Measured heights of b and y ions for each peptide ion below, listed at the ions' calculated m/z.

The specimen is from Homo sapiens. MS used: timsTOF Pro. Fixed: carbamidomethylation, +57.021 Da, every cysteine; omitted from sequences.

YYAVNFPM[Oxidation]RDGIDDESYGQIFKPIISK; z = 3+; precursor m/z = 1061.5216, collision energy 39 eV
327.13 [529] (b2)
398.17 [635] (b3)
497.24 [776] (b4)
537.34 [659] (y9^2)
557.37 [741] (y5)
611.28 [471] (b5)
758.35 [1000] (b6)
832.53 [859] (y7)
870.45 [706] (y15^2)
901.89 [835] (b15^2)
945.61 [271] (y8)
955.50 [529] (y17^2)
1055.45 [588] (b18^2)
1073.67 [294] (y9)
1119.48 [506] (b19^2)
1130.69 [376] (y10)
1176.02 [553] (b20^2)
1313.60 [506] (b22^2)
1509.83 [529] (y13)
1518.73 [271] (b26^2)

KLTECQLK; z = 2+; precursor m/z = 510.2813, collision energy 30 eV
260.20 [978] (y2)
472.28 [989] (b4)
548.29 [789] (y4)
632.31 [645] (b5)
677.33 [556] (y5)
760.37 [500] (b6)
778.38 [544] (y6)
891.46 [1000] (y7)

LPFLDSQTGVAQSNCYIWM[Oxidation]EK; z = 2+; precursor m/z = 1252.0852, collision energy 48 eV
276.16 [1000] (y2)
423.19 [424] (y3)
471.30 [458] (b4)
586.32 [365] (b5)
609.27 [407] (y4)
673.36 [347] (b6)
722.35 [297] (y5)
801.41 [491] (b7)
885.42 [178] (y6)
902.46 [669] (b8)
1058.55 [229] (b10)
1129.59 [619] (b11)
1246.52 [500] (y9)
1344.68 [483] (b13)
1374.58 [178] (y10)
1445.62 [356] (y11)